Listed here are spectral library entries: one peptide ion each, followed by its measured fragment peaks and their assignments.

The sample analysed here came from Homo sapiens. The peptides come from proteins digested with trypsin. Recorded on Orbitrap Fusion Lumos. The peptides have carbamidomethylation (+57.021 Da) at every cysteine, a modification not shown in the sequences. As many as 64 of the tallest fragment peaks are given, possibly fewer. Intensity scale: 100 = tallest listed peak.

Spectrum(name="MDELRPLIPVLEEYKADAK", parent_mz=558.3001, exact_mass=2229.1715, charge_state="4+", peakList=[(104.053, 38, "immonium M"), (129.102, 24, "y1-H2O"), (147.113, 14, "y1"), (169.134, 53, "PV-CO internal"), (197.128, 47, "PV internal"), (201.069, 13), (211.144, 8, "PL internal"), (215.139, 8, "EL-CO internal"), (218.150, 100, "y2"), (219.079, 15, "a2"), (240.171, 8), (243.134, 11, "EL internal"), (247.075, 22, "b2"), (310.212, 17, "IPV internal"), (371.682, 11, "b6^2+"), (372.178, 8, "LEE internal"), (404.214, 20, "y4"), (410.258, 8), (414.226, 26), (421.559, 33, "y11^3+"), (428.223, 18, "b7^2+"), (439.254, 9, "PVLE internal"), (467.772, 18), (470.769, 17), (477.231, 12, "y8^2+"), (484.765, 8, "b8^2+"), (523.263, 17), (532.308, 16, "y5"), (533.772, 22, "y9^2+"), (546.299, 8), (568.296, 9, "PVLEE internal"), (583.308, 11, "y10^2+"), (593.412, 10), (609.373, 13), (631.835, 97, "y11^2+"), (645.301, 11, "b5"), (659.865, 10), (660.366, 15), (662.042, 21, "y17^3+"), (695.372, 22, "y6"), (696.384, 10), (700.384, 46, "y18^3+"), (702.910, 22), (716.905, 11), (722.456, 26), (724.398, 24), (806.400, 8, "y7-H2O"), (809.487, 11), (824.414, 30, "y7"), (827.440, 15, "a7"), (837.485, 61), (849.403, 13), (855.439, 69, "b7"), (884.488, 12), (918.575, 10), (940.527, 13, "a8"), (941.502, 29), (953.456, 49, "y8"), (968.525, 42, "b8"), (1033.603, 19), (1045.518, 14), (1066.541, 58, "y9"), (1165.606, 12, "y10"), (1262.665, 14, "y11")])
Posterior probability: 99%